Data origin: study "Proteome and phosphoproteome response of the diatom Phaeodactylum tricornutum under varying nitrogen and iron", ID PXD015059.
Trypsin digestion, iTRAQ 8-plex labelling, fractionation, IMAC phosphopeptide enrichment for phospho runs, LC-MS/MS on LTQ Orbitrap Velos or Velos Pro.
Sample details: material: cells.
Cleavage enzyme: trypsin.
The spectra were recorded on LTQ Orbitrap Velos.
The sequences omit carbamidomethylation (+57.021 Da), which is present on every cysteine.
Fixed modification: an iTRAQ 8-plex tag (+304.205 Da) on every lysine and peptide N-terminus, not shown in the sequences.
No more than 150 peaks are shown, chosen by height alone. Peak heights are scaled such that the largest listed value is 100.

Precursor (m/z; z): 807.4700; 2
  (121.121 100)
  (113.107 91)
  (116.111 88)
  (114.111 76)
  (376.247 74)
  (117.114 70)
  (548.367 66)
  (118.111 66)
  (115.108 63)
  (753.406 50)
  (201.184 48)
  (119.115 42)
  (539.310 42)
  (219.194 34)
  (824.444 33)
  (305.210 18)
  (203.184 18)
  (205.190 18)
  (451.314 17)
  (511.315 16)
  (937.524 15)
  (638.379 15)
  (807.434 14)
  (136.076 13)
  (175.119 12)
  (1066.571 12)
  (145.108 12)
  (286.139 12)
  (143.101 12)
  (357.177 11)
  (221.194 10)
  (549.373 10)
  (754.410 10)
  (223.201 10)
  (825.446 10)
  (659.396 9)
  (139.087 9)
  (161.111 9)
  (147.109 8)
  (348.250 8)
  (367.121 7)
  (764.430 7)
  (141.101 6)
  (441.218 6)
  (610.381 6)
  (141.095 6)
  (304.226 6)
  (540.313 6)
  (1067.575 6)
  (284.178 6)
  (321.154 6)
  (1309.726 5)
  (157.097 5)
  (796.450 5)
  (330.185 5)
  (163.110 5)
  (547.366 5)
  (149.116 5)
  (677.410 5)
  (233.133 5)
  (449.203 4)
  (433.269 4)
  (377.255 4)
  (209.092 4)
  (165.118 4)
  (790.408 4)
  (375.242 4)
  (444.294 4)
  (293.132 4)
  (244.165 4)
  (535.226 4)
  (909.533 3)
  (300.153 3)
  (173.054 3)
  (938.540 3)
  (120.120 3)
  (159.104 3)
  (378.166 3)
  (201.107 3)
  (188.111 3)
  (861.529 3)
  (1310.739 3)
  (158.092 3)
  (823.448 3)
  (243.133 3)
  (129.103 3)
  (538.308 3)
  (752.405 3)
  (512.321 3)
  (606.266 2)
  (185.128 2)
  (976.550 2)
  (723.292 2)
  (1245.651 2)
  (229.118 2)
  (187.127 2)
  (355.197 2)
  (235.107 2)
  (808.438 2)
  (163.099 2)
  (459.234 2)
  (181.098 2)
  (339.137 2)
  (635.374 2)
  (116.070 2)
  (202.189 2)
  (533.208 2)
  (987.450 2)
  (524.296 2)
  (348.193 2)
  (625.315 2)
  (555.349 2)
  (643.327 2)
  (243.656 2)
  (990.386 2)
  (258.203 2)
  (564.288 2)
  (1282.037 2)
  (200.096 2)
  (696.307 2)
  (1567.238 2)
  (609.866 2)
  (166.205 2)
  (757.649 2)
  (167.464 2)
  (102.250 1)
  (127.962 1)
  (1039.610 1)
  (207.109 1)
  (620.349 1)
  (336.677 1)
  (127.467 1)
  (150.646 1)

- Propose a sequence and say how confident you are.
  AYVDALEPK
Estimated confidence: 99%
Not ruled out: none

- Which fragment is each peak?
    113.107 reporter
  114.111 reporter
  115.108 reporter
  116.111 reporter
  117.114 reporter
  118.111 reporter
  119.115 reporter
  120.120 reporter
  121.121 reporter
  136.076 Y immonium
  185.128 internal AL
  243.133 internal LE
  286.139 internal VDA
  300.153 internal DAL
  305.210 whole tag
  348.250 a1
  376.247 b1
  378.166 internal YVD
  449.203 internal YVDA
  451.314 y1
  511.315 a2
  512.321 a2+i
  538.308 y7^2
  539.310 b2
  540.313 b2+i
  548.367 y2
  549.373 y2+i
  610.381 a3
  638.379 b3
  659.396 y3-18
  677.410 y3
  753.406 b4
  754.410 b4+i
  796.450 a5
  824.444 b5
  825.446 b5+i
  861.529 y5
  909.533 a6
  937.524 b6
  976.550 y6
  1066.571 b7
  1067.575 b7+i

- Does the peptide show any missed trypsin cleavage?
  No.

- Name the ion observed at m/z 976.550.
  m/z 976.550: y6, the last 6 residues (DALEPK), charge 1+.

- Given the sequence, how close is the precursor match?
  A theoretical m/z of 807.4716 puts the error at -1.9 ppm.

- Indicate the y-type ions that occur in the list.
  y1, y2, y3, y5, y6 and y7.